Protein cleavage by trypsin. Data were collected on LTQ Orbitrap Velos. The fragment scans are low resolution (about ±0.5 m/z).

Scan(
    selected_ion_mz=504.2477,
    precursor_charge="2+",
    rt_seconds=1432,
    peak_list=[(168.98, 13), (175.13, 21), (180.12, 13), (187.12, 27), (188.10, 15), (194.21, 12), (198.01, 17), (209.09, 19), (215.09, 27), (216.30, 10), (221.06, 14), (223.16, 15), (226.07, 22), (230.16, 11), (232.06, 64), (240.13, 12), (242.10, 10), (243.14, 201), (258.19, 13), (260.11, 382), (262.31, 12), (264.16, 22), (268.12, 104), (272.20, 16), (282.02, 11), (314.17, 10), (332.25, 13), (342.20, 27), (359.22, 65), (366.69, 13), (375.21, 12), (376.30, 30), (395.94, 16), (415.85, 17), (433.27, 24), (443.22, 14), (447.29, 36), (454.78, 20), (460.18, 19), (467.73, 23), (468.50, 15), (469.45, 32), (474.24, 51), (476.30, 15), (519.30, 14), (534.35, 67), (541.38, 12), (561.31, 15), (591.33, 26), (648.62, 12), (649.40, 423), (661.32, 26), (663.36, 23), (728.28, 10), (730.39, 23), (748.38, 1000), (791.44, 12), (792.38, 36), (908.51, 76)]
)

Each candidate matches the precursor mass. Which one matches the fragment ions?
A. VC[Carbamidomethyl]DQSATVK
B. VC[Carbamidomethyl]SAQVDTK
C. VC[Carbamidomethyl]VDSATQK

VC[Carbamidomethyl]VDSATQK, candidate C. Matched b and y ions stand at 6 for A, 6 for B and 12 for C.

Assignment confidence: 99%
Ions assigned: a2 = 232.06, b2-NH3 = 243.14, b2 = 260.11, y5++ = 268.12, b3-NH3 = 342.20, y3 = 376.30, y4 = 447.29, y8++ = 454.78, b4 = 474.24, y5 = 534.35, y6 = 649.40, y7-H2O = 730.39, y7 = 748.38, y8 = 908.51